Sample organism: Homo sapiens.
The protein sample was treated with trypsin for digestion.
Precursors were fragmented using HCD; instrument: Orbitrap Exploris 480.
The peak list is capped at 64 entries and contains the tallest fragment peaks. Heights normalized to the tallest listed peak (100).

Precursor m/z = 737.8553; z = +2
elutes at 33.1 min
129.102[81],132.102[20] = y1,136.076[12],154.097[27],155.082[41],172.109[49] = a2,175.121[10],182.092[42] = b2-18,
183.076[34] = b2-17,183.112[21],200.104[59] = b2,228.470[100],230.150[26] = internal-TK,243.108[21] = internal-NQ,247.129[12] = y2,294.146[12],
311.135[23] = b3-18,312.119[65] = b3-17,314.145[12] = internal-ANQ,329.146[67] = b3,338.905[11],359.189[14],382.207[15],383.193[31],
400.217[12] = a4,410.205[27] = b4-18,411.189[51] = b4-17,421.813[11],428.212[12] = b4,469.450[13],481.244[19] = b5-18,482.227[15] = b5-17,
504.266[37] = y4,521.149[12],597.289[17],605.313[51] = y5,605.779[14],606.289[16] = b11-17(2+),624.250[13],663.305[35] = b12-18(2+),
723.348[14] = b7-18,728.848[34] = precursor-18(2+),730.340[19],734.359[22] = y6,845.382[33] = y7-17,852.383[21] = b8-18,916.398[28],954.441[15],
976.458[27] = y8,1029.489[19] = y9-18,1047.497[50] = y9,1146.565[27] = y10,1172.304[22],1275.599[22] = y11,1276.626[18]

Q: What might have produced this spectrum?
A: QAEVANQETKEDL
Estimated confidence: confident, 99%

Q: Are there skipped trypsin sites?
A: The chain stayed uncut after K10, which makes 1.

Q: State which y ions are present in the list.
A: y1, y2, y4, y5, y6, y8, y9, y10 and y11.